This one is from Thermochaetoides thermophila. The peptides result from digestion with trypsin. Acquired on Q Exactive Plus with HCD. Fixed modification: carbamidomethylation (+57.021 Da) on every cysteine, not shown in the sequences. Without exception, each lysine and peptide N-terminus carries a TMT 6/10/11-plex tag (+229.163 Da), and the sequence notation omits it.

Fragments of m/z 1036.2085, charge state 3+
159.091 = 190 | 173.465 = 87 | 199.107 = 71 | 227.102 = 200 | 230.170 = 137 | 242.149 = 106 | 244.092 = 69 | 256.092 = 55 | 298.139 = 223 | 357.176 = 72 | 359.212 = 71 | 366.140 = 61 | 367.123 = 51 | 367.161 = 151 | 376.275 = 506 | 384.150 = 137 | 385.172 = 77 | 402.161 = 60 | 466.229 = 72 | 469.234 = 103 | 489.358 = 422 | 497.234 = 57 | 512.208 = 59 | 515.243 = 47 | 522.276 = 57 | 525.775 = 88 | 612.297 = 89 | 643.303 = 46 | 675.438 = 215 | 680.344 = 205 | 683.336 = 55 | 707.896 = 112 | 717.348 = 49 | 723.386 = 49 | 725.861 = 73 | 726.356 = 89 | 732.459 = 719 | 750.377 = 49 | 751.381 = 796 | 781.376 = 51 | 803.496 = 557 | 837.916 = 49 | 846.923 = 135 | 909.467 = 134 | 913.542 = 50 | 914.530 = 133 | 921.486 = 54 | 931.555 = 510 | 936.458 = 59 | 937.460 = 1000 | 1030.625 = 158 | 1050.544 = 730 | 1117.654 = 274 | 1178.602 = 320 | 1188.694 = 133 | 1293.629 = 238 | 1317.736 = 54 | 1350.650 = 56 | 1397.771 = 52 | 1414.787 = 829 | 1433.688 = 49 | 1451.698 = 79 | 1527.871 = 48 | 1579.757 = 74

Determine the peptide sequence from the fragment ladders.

At charge 3+, a precursor m/z of 1036.2085 gives a neutral mass of 3105.604 Da.

y series read C-terminus first; origin at water plus a proton (19.018):
y1 376.275: +357.257 = K(+229.16)
y2 489.358: +113.083 = L/I
y3 675.438: +186.080 = W
y4 732.459: +57.021 = G
y5 803.496: +71.037 = A
y6 931.555: +128.059 = Q
y7 1030.625: +99.070 = V
y8 1117.654: +87.029 = S
y9 1188.694: +71.040 = A
y10 1317.736: +129.042 = E
y11 1414.787: +97.051 = P
y12 1527.871: +113.084 = L/I
Remaining mass between the last y ion and MH+: 1578.74 = a stretch that the mass alone does not identify

Start at 1.007 (a proton) and follow the b series from the N-terminus:
b1 359.212: +358.205 = E with the terminal +229.16
b2 522.276: +163.064 = Y
b4 680.344: +158.068 = possibly A + S, or G + T
b5 751.381: +71.037 = A
b6 937.460: +186.079 = W
b7 1050.544: +113.084 = L/I
b8 1178.602: +128.058 = Q
b9 1293.629: +115.027 = D
b10 1350.650: +57.021 = G
b11 1451.698: +101.048 = T
b12 1579.757: +128.059 = Q

Result: EY<gap 158.068>AWLQDGTQLPEASVQAGWLK, incomplete where a mass is shown. L stands for leucine or isoleucine, which have the same mass.

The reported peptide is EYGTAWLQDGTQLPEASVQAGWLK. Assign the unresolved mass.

Gap 158.068 -> GT (158.069)
The whole peptide comes to 3105.618 Da, against 3105.604 measured.

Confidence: 99%
Labelled peaks: b6 = 937.46, y11 = 1414.79, b5 = 751.38, b7 = 1050.54, y4 = 732.46, y5 = 803.50, y6 = 931.56, y1 = 376.28, y2 = 489.36, b8 = 1178.60, y8 = 1117.65, b9 = 1293.63, internal PEA = 298.14, y3 = 675.44, b4 = 680.34, internal PE = 227.10, immonium W = 159.09, y7 = 1030.63, whole tag = 230.17, a6 = 909.47, y6-NH3 = 914.53, y9 = 1188.69, y11 2+ = 707.90, internal LQ = 242.15, internal PEASVQ = 612.30, b11 = 1451.70, internal PEAS = 385.17, b12 = 1579.76, internal LQD = 357.18, internal PE-CO = 199.11, b1 = 359.21, internal QD = 244.09, internal QDGT = 402.16, b2 = 522.28, b10 = 1350.65, y10 = 1317.74, y11-NH3 = 1397.77, b11-H2O = 1433.69, a5 = 723.39, y12 = 1527.87